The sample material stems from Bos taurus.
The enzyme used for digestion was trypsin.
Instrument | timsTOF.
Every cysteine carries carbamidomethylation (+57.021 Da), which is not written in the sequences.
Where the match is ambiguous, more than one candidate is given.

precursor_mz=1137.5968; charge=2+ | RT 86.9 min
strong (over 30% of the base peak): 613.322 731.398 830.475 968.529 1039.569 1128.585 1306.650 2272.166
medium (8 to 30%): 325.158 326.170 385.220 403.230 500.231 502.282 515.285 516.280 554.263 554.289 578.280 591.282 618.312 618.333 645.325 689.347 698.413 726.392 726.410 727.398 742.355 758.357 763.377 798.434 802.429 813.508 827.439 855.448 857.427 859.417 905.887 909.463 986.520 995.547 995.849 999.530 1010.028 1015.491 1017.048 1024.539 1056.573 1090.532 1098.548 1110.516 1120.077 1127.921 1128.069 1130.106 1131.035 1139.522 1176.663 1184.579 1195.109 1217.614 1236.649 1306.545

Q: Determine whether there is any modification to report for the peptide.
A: Negative.

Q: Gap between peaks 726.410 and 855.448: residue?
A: That is a gap of 129.038, so it matches glutamate (E) (residue mass 129.043).

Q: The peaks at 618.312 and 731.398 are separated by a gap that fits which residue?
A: Delta = 113.086; match: leucine or isoleucine (L/I) (residue mass 113.084).

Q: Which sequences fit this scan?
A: EIEQLIELANYQVLSQQQK
Chance of being right: 95%
Lower-ranked matches: none found

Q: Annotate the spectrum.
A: 385.220 y3-18, 403.230 y3, 500.231 b4, 613.322 b5, 618.312 y5, 645.325 y11-17(2+), 698.413 a6, 726.410 b6, 731.398 y6, 830.475 y7, 855.448 b7, 968.529 b8, 1039.569 b9, 1128.585 prec-18(2+), 1217.614 y10-18, 1306.650 y11